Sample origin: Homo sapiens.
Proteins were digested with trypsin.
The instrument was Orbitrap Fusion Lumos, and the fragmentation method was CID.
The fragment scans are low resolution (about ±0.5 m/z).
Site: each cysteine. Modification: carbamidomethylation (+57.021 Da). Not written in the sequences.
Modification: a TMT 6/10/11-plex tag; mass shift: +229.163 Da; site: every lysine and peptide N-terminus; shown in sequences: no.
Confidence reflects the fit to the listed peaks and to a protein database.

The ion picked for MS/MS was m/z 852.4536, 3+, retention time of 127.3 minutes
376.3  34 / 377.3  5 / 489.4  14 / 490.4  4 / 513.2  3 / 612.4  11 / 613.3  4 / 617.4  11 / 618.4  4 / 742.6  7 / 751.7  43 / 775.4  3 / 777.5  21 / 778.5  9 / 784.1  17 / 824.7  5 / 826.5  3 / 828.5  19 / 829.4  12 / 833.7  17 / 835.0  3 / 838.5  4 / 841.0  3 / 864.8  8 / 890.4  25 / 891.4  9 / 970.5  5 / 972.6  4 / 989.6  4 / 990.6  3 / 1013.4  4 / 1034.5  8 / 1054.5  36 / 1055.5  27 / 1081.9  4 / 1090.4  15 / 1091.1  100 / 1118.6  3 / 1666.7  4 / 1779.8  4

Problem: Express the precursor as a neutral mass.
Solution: Mass (neutral) 2554.339 Da, computed as (m/z − 1.00728) × 3.

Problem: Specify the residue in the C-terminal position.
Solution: Lysine, symbol K.

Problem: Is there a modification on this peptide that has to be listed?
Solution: No, nothing to report.

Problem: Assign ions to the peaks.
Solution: 751.7 (y11²⁺), 1054.5 (b8), 376.3 (y1), 1055.5 (b8 M+1), 890.4 (b15²⁺ or y5), 777.5 (y4), 828.5 (b6), 784.1 (b13²⁺), 833.7 (b14²⁺), 1090.4 (b18²⁺ or y18-H2O²⁺), 489.4 (y2), 829.4 (b6 M+1), 612.4 (b4), 617.4 (y3), 778.5 (y4 M+1), 864.8 (y13²⁺), 742.6 (y11-H2O²⁺), 970.5 (b16²⁺), 377.3 (y1 M+1), 618.4 (y3 M+1), 989.6 (y6), 613.3 (b4 M+1), 490.4 (y2 M+1), 513.2 (b3), 1118.6 (y7)

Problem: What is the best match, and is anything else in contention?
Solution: EGPVSEPEPGTQEVLCQLK, 99%

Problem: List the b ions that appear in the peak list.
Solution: b3, b4, b6, b8, b13, b14 and b16.